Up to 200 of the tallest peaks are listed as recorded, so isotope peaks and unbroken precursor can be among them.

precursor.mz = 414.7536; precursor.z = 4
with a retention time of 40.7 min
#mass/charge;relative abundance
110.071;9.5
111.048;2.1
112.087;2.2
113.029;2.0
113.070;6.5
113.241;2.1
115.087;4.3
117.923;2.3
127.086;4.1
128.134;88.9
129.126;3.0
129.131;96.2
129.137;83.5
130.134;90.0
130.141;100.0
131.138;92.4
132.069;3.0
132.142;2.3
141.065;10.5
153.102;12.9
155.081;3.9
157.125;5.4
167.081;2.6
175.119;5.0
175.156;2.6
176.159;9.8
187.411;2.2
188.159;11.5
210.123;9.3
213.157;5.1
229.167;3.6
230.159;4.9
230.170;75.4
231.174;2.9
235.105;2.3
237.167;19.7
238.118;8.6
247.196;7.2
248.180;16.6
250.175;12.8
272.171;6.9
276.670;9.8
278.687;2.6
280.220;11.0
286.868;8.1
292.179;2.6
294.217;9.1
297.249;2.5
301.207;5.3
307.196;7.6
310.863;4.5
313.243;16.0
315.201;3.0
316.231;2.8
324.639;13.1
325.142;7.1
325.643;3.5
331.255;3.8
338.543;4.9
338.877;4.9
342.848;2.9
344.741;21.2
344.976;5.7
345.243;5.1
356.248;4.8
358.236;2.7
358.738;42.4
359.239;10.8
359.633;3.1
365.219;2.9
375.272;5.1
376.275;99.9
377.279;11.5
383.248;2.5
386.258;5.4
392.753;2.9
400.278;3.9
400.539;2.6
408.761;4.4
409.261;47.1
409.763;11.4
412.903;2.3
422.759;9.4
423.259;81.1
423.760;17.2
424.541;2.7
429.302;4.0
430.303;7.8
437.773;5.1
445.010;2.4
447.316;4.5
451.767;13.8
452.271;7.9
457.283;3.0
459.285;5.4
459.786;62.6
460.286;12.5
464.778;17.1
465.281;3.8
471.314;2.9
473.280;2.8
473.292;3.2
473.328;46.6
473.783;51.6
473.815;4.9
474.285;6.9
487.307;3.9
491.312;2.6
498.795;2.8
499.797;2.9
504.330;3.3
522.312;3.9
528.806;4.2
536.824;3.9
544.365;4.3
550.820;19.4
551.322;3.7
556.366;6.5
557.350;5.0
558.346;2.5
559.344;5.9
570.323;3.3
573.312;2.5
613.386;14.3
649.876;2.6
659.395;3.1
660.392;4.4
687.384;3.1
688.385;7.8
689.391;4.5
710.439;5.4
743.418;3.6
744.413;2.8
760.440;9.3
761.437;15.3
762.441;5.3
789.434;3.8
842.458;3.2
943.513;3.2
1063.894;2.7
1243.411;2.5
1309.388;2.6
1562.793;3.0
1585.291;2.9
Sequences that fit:
1. (tmt)-K(tmt)EETPGT(-h2o)PK(tmt) - probable, 90%
Modified residues: a TMT 6/10/11-plex tag on the N-terminus, a TMT 6/10/11-plex tag on K1, dehydration on T7 and a TMT 6/10/11-plex tag on K9 | Formula: C66[13C]12H129N14[15N]3O21 | Precursor mass error: -0.6 ppm | Share of listed intensity explained: 62% | Observed mass: 1654.985 Da | Order taken from the database: none
Labelled peaks:
* 376.275 = y1
* 473.328 = y2
* 237.167 = y2²⁺
* 556.366 = y3
* 278.687 = y3²⁺
* 613.386 = y4
* 307.196 = y4²⁺
* 710.439 = y5
* 294.217 = b1²⁺
* 358.738 = b2²⁺
* 423.259 = b3²⁺
* 473.783 = b4²⁺
* 522.312 = b5²⁺
* 550.820 = b6²⁺
* 464.778 = b4-H2O²⁺
* 238.118 = internal PGT(-h2o)
* 230.170 = intact tag
* 128.134 = reporter ion
* 129.126 = reporter ion
* 129.131 = reporter ion
* 129.137 = reporter ion
* 130.134 = reporter ion
* 130.141 = reporter ion
* 131.138 = reporter ion
* 132.142 = reporter ion M+1
* 231.174 = intact tag M+1
* 359.239 = b2²⁺ M+1
* 377.279 = y1 M+1
* 423.760 = b3²⁺ M+1
* 465.281 = b4-H2O²⁺ M+1
* 474.285 = b4²⁺ M+1
* 551.322 = b6²⁺ M+1

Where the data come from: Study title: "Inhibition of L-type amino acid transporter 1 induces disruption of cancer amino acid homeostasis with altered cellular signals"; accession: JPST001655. Sample species: Homo sapiens. The sample: material: biliary tract cancer cells; strain: KKU-100; time: 30 min; extract: Fe(III)-IMAC phosphopeptide enrichment. Digestion of the proteins employed trypsin. Instrument | Q Exactive.